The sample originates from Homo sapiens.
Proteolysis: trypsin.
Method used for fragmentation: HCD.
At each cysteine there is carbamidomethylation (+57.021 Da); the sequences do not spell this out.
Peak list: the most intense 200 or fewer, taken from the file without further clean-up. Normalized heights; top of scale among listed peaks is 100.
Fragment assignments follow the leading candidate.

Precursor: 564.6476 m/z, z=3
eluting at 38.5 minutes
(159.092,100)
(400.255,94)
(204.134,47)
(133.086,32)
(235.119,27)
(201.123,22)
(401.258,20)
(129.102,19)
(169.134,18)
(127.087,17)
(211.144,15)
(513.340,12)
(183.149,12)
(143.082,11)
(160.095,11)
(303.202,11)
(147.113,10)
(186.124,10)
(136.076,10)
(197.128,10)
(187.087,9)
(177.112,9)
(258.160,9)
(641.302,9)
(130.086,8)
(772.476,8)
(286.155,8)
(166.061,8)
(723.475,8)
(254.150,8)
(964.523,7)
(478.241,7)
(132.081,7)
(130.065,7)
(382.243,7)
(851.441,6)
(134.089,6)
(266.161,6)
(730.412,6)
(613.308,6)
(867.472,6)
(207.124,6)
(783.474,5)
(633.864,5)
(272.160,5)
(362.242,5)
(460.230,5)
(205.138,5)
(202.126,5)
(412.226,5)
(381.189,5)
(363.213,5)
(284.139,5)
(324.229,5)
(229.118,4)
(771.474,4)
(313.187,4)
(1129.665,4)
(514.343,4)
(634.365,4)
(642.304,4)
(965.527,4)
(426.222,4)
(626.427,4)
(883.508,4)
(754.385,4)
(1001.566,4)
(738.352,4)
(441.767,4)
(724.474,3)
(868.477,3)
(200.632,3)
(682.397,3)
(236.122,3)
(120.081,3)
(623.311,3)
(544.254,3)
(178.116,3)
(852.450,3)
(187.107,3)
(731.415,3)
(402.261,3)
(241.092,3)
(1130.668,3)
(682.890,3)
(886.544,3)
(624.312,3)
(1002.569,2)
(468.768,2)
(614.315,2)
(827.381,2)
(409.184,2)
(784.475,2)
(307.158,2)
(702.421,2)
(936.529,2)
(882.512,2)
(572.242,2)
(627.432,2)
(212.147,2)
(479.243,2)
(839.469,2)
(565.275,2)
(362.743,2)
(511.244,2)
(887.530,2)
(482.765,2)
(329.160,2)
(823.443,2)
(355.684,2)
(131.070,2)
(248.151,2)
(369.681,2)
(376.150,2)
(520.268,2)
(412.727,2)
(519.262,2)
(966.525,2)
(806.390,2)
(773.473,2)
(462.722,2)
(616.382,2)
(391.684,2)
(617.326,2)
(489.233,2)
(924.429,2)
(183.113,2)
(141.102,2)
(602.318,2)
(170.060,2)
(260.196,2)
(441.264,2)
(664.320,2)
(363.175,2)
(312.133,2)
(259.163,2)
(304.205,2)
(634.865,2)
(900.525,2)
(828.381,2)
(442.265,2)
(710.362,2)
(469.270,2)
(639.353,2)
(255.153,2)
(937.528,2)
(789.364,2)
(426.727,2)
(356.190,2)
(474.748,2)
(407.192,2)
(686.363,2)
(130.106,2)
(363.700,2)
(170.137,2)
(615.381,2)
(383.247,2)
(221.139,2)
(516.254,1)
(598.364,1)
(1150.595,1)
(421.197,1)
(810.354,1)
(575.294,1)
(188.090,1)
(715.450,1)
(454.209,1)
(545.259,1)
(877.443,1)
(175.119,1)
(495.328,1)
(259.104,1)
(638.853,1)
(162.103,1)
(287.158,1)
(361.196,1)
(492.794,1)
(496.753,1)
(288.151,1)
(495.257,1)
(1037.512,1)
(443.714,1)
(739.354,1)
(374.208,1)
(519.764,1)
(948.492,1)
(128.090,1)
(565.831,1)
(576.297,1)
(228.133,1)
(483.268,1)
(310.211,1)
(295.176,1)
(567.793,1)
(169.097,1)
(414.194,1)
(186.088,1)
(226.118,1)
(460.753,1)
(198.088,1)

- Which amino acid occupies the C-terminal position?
  That is lysine (K).

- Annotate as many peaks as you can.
  y(1) 147.113, y(2) 204.134, y(3) 303.202, y(4) 400.255, y(4)++ 200.632, y(5) 513.340, y(6) 626.427, y(7) 723.475, y(7)++ 362.242, y(8) 886.544, y(9) 1001.566, y(10) 1129.665, y(11)++ 633.864, b(1) 143.082, b(2) 329.160, b(6) 806.390, y(1)-H2O 129.102, y(1)-NH3 130.086, y(2)-H2O 186.124, y(2)-NH3 187.107, y(4)-H2O 382.243, b(6)-NH3 789.364, b(11)-H2O++ 686.363, PV-CO internal 169.134, PL-CO internal 183.149, PV internal 197.128, PH-CO internal 207.124, PL internal 211.144, PH internal 235.119, PVG internal 254.150, HK internal 266.161, WP internal 284.139, IPV internal 310.211, PLI internal 324.229, PHK internal 363.213, YPL internal 374.208, DYP internal 376.150, HKD internal 381.189, KDY internal 407.192, WPH internal 421.197, PHKD internal 478.241, DYPL internal 489.233, HKDY internal 544.254, PHKDY internal 641.302, PHKDYP internal 738.352, immonium Y 136.076, immonium W 159.092, y(1)-H2O isotope 130.106, immonium W isotope 160.095, PV-CO internal isotope 170.137, y(2) isotope 205.138, PL internal isotope 212.147, PH internal isotope 236.122, PVG internal isotope 255.153, y(3) isotope 304.205, y(7)++ isotope 362.743, y(4)-H2O isotope 383.247, y(4) isotope 401.258, y(4) 2nd isotope 402.261, PHKD internal isotope 479.243, y(5) isotope 514.343, HKDY internal isotope 545.259, y(6) isotope 627.432, y(11)++ isotope 634.365, y(11)++ 2nd isotope 634.865, PHKDY internal isotope 642.304, y(7) isotope 724.474, PHKDYP internal isotope 739.354, y(9) isotope 1002.569, y(10) isotope 1130.668

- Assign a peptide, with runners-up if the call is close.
  * (+43.01)-VWPHKDYPLIPVGK: 99%

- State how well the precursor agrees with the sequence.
  A theoretical m/z of 564.6471 puts the error at +0.9 ppm.